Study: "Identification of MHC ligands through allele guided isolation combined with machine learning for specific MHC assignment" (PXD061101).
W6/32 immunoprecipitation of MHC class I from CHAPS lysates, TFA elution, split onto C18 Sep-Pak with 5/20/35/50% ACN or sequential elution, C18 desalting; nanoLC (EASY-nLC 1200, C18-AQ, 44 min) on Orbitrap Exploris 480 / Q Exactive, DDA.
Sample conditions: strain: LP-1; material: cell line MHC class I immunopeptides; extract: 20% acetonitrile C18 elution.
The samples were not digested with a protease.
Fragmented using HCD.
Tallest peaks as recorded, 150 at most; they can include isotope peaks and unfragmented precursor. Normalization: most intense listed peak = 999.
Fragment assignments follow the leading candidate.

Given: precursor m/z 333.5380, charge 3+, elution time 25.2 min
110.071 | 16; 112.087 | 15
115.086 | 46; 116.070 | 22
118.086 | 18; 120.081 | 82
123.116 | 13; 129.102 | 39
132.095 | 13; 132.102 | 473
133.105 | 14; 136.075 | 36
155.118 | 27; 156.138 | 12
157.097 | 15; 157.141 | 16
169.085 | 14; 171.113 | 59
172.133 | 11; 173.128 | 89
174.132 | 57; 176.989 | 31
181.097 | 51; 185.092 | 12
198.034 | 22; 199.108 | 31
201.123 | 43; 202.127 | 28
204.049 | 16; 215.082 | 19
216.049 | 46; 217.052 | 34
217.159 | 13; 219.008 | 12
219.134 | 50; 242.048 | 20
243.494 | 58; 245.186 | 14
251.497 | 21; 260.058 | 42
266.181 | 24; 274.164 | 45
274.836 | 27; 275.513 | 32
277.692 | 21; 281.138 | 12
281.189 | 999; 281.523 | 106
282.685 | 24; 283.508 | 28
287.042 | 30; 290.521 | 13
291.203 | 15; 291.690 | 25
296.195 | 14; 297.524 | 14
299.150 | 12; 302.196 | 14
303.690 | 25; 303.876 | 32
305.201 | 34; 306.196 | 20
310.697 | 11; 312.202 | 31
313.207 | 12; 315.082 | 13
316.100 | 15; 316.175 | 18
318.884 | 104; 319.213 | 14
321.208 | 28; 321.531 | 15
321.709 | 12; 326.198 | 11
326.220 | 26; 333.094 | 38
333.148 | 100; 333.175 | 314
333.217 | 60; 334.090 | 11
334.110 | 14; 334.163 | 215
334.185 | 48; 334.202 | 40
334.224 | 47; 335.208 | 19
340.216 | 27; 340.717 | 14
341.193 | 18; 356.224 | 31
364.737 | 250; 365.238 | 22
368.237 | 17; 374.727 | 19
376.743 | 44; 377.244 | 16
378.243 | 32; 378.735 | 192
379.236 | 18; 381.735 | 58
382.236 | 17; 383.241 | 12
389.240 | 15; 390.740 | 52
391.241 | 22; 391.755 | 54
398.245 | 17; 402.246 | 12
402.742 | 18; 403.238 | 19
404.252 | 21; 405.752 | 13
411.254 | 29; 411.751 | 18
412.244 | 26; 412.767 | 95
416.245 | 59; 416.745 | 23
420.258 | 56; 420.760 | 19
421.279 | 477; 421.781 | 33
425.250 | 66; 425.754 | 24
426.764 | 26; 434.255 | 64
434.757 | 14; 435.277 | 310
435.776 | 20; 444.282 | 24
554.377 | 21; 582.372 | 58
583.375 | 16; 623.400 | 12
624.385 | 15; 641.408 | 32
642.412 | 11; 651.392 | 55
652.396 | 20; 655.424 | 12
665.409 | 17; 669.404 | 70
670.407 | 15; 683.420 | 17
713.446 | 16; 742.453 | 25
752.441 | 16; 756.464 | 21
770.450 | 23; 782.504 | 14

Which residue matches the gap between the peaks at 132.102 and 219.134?
The residue mass of serine (S) is 87.032, which matches the gap of 87.032.

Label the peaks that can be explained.
112.09,immonium R-NH3
132.10,y1+
133.11,y1+ isotope
157.10,a2+
185.09,b2+
201.12,y2-H2O+
219.13,y2+
282.69,b5-H2O++
291.69,b5++
340.22,b6++
340.72,b6++ isotope
341.19,b3+
381.74,b7-H2O++
382.24,b7-H2O++ isotope
390.74,b7++
391.24,b7++ isotope
425.25,b8-H2O++
425.75,b8-H2O++ isotope
434.26,b8++
434.76,b8++ isotope
554.38,a5+
582.37,b5+
583.38,b5+ isotope

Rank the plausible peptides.
1) SPRKLPTSL | firm, 98%

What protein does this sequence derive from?
Tyrosine-protein kinase BAZ1B (BAZ1B, Q9UIG0), residues 197 to 205.

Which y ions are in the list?
y1 and y2.